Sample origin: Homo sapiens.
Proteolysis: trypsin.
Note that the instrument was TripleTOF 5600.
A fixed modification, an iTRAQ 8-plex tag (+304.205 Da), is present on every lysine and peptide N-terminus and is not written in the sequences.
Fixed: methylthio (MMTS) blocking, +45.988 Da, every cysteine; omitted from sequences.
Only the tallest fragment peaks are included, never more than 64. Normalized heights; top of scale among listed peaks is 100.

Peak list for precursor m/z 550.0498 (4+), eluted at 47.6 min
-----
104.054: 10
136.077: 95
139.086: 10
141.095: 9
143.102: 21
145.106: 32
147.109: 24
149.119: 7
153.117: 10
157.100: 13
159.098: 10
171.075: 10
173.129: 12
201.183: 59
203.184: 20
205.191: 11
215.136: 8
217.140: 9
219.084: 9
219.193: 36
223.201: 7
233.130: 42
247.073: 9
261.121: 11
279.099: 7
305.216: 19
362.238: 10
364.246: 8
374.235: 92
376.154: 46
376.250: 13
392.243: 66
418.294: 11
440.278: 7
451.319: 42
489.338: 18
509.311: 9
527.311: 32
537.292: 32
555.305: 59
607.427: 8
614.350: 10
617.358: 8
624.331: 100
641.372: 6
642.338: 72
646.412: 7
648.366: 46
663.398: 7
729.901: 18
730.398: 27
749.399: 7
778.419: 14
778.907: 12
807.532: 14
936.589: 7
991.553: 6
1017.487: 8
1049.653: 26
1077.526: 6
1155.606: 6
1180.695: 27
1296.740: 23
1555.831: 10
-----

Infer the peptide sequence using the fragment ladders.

The neutral mass is 2196.170 Da for the 4+ precursor at m/z 550.0498.

y series (read from the C-terminus; start 19.018, water plus a proton):
y1 451.319: +432.301 = K(+304.21)
y2 607.427: +156.108 = R
y4 807.532: +200.105 = a gap that fits L/I + S, or T + V (order open)
y5 936.589: +129.057 = E
y6 1049.653: +113.064 = L/I
y7 1180.695: +131.042 = M
y(n) 1555.831: +375.136 = a gap, left open
Delta mass, final y ion to intact peptide (MH+): 641.35 = a gap, left open

The b-ion series, read from the N-terminus, with a start of 1.007 (one proton):
b1 392.243: +391.236 = S with the terminal +304.21
b2 555.305: +163.062 = Y
b3 642.338: +87.033 = S
b(n) 1017.487: +375.149 = a gap, left open

The steps fix SYS{375.149}MLE{200.105}RK, where a mass stands for residues that they leave open. L is written for L/I.

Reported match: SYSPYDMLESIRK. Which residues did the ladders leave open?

PYD accounts for the 375.149 gap (calc. 375.143).
SI accounts for the 200.105 gap (calc. 200.116).
Whole peptide: calculated 2196.171 Da, measured 2196.170.

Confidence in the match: confident, 99%
Fragment ions:
451.319  y1
607.427  y2
807.532  y4
936.589  y5
1049.653  y6
1180.695  y7
648.366  y8++
729.901  y9++
1555.831  y10
778.419  y10++
392.243  b1
555.305  b2
642.338  b3
1017.487  b6
537.292  b2-H2O
624.331  b3-H2O
364.246  a1
527.311  a2
614.350  a3
247.073  internal-DM
261.121  internal-PY
104.054  imm M
136.077  imm Y
730.398  y9++ M+1